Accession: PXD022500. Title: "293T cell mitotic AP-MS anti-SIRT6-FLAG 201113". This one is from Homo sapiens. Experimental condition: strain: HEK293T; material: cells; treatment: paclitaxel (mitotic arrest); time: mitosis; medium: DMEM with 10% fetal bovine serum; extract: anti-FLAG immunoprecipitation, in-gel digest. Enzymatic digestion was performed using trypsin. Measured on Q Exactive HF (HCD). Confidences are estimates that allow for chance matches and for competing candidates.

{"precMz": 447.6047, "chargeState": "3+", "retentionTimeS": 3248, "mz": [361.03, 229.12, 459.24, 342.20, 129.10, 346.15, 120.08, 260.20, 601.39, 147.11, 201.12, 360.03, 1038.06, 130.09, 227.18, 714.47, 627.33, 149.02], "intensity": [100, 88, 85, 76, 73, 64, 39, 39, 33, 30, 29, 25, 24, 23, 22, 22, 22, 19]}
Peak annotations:
y1 +K: 147.11
y2 +I: 260.20
y5 +DLL: 601.39
y6 +L: 714.47
b2 +[Carbamidomethyl]-C[Carbamidomethyl]K: 346.15
b3 +I: 459.24
b5 +PA: 627.33
y1-18: 129.10
y1-17: 130.09
internal LDL: 342.20
Putative peptide: [Carbamidomethyl]-C[Carbamidomethyl]KIPALDLLIK
ID confidence: 45%
Alternative assignments: C[Carbamidomethyl]K[Carbamidomethyl]IPALDLLIK - 30%
Localization is not certain.